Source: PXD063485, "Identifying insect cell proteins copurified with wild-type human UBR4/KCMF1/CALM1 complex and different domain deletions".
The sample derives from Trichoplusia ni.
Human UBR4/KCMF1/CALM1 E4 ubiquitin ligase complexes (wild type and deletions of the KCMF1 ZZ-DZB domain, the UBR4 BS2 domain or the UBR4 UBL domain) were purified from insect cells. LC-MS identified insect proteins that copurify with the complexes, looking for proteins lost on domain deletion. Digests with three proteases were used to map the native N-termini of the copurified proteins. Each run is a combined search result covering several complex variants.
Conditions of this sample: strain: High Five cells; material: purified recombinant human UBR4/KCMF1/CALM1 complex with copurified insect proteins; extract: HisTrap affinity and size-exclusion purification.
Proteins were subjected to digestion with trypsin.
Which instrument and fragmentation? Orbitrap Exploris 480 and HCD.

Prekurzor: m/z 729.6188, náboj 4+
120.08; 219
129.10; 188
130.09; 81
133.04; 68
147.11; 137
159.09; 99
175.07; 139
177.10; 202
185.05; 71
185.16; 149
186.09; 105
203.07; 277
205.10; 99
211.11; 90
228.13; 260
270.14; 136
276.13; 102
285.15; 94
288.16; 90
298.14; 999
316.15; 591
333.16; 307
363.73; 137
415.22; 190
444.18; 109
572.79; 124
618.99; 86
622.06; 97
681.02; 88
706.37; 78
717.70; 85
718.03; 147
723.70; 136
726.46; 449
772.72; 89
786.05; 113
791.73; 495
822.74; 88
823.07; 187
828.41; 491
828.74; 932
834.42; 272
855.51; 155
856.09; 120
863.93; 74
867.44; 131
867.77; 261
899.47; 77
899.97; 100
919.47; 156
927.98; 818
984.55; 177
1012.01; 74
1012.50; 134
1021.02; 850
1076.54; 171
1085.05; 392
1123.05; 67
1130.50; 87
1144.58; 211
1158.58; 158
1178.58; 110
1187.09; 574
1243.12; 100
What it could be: {"DSIVQGFQWGTREGPLC(cam)EEPIRNVK": "almost certain, 99%"}
Modifications: carbamidomethylation on C17; Chemical formula: C127H199N37O40S; Theoretical neutral mass: 2914.4396 Da; Mass error: +2.2 ppm; Cleavages seen: 15 of 24; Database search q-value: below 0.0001; Organism: Trichoplusia ni; Observed mass: 2914.446 Da
Interpreted peaks: y1 147.11; y6 726.46; y6 2+ 363.73; y7 855.51; y8 984.55; y9 1144.58; y9 2+ 572.79; y12 2+ 706.37; y15 2+ 899.47; y16 2+ 927.98; y16 3+ 618.99; y17 2+ 1021.02; y17 3+ 681.02; y18 2+ 1085.05; y18 3+ 723.70; y19 2+ 1158.58; y19 3+ 772.72; y20 2+ 1187.09; y20 3+ 791.73; y21 3+ 834.42; y22 3+ 867.44; b2 203.07; b3 316.15; b4 415.22; y1-H2O 129.10; y1-NH3 130.09; y16-NH3 2+ 919.47; y17-H2O 2+ 1012.01; y17-NH3 2+ 1012.50; y18-NH3 2+ 1076.54; y20-NH3 2+ 1178.58; b2-H2O 185.05; b3-H2O 298.14; a2 175.07; a3 288.16; int GF-CO 177.10; int QG 186.09; int GF 205.10; int VQ 228.13; int FQ 276.13; int VQG 285.15; int QGF 333.16; imm. F 120.08; imm. C(cam) 133.04; imm. W 159.09; y22 3+ M+1 867.77; y15 2+ M+1 899.97